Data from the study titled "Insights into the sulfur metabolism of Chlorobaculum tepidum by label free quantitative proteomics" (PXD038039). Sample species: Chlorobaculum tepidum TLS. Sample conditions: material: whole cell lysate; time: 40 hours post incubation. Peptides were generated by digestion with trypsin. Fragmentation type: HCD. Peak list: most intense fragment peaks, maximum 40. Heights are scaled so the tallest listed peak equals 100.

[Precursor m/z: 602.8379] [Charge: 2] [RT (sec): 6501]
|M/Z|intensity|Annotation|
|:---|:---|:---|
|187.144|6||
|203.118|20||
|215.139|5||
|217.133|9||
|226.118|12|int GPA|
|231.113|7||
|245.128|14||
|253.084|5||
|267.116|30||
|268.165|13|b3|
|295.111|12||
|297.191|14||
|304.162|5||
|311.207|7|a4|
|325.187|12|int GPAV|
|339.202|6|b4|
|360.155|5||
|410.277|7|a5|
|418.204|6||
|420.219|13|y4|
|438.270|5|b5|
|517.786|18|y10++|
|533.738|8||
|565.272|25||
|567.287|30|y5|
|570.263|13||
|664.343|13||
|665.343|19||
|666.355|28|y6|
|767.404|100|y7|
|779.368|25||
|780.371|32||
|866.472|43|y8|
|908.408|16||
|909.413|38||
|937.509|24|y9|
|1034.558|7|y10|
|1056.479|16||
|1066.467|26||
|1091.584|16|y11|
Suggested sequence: IGPAVTVFGSTR
Estimated confidence: confident, 99%
Mass error: +0.1 ppm | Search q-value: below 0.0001 | Neutral mass: 1203.661 Da | Residues whose order the peaks leave open: G9-R12
Likely interfering peptide: M[Oxidation]FEDVFNER (2+), giving b2 295.111, y2 304.162, y3 418.204, y4 565.272, y5 664.343, y6 779.368, y7 908.408